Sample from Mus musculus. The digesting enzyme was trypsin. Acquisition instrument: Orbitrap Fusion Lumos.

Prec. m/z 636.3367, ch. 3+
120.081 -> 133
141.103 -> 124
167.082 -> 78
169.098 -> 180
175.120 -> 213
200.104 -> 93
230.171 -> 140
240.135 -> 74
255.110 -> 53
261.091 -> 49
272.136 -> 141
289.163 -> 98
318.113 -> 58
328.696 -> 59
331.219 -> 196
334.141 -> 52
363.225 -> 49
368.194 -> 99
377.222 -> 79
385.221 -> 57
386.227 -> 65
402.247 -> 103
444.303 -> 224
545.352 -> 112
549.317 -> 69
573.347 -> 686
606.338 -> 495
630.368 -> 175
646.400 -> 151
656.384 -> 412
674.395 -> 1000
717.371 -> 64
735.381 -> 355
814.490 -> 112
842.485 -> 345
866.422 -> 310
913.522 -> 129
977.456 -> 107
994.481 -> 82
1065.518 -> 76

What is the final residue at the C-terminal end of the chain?
Residue: arginine (R).

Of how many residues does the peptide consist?
It contains 15 residues.

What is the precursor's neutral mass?
Taking the proton mass 1.00728 off the m/z and then multiplying by 3 gives 1905.988 Da.

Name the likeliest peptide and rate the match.
(+229.16)-TLETPAAQMEGFLNR (confidence 99%)

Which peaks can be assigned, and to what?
[(120.081, "imm(F)"), (141.103, "int. PA-CO"), (169.098, "int. PA"), (175.120, "y1"), (200.104, "int. AQ"), (230.171, "cleaved tag"), (240.135, "int. PAA"), (261.091, "int. ME"), (272.136, "y2-NH3"), (289.163, "y2"), (318.113, "int. MEG"), (331.219, "b1"), (334.141, "int. EGF"), (368.194, "y6 2+"), (385.221, "y3-NH3"), (402.247, "y3"), (444.303, "b2"), (545.352, "a3"), (549.317, "y4"), (573.347, "b3"), (606.338, "y5"), (646.400, "a4"), (656.384, "b4-H2O"), (674.395, "b4"), (717.371, "y6-H2O"), (735.381, "y6"), (814.490, "a6"), (842.485, "b6"), (866.422, "y7"), (913.522, "b7"), (977.456, "y8-NH3"), (994.481, "y8"), (1065.518, "y9")]